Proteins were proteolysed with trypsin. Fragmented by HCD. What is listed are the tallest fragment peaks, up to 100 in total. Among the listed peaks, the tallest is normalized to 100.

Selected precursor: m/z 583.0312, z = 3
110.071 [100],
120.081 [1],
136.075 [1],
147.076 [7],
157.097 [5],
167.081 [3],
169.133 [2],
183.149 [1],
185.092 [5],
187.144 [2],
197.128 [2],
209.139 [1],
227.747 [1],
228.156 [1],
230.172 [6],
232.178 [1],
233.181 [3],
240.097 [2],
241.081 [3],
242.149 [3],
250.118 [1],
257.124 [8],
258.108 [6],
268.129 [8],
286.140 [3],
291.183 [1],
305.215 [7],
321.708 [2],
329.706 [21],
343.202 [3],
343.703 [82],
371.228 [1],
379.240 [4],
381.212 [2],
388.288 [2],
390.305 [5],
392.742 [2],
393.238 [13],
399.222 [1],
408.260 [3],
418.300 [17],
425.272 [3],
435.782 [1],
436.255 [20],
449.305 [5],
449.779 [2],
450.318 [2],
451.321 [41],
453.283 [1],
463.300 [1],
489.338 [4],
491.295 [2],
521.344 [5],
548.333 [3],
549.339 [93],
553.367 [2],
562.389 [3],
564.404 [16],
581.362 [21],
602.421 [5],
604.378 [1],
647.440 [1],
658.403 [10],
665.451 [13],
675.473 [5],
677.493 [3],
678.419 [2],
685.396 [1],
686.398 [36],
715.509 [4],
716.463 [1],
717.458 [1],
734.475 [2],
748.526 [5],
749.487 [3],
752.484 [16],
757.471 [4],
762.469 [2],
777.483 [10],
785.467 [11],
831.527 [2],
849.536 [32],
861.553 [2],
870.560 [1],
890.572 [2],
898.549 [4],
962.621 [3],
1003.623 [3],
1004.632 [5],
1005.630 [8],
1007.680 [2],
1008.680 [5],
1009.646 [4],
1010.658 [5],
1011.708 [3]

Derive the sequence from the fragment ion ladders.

The precursor m/z of 583.0312 at charge 3+ translates to a neutral mass of 1746.072 Da.

The y series goes from the C-terminus, and its starting value is water plus a proton (19.018):
y1 451.321: +432.303 = K(+304.21)
y2 564.404: +113.083 = L/I
y3 665.451: +101.047 = T
y4 752.484: +87.033 = S
y5 849.536: +97.052 = P
y6 962.621: +113.085 = L/I
Subtract the last y ion from the whole peptide (MH+): 784.46 = a stretch that the mass alone does not identify

b-ion series, N-terminus onward, starting at 1.007 (a proton):
b1 436.255: +435.248 = M with the terminal +304.21
b2 549.339: +113.084 = L/I
b3 686.398: +137.059 = H
b4 785.467: +99.069 = V
b5 898.549: +113.082 = L/I

(tmtpro)-MLHVLPSTIK(tmtpro) is the matched peptide, and its calculated mass is 1746.072 Da. The ladders do not distinguish L from I.

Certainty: 99%
Peak identities: y1 = 451.321 | y2 = 564.404 | y3 = 665.451 | y4 = 752.484 | y5 = 849.536 | y5(2+) = 425.272 | y6 = 962.621 | b1 = 436.255 | b2 = 549.339 | b3 = 686.398 | b3(2+) = 343.703 | b4 = 785.467 | b4(2+) = 393.238 | b5 = 898.549 | b5(2+) = 449.779 | y3-H2O = 647.440 | y4-H2O = 734.475 | y5-H2O = 831.527 | a1 = 408.260 | a2 = 521.344 | a3 = 658.403 | a4 = 757.471 | a5 = 870.560 | int PS-CO = 157.097 | int PS-H2O = 167.081 | int PS = 185.092 | int PST-H2O = 268.129 | int PST = 286.140 | int LPST = 399.222 | int LHVL = 463.300 | imm H = 110.071 | tag ion = 305.215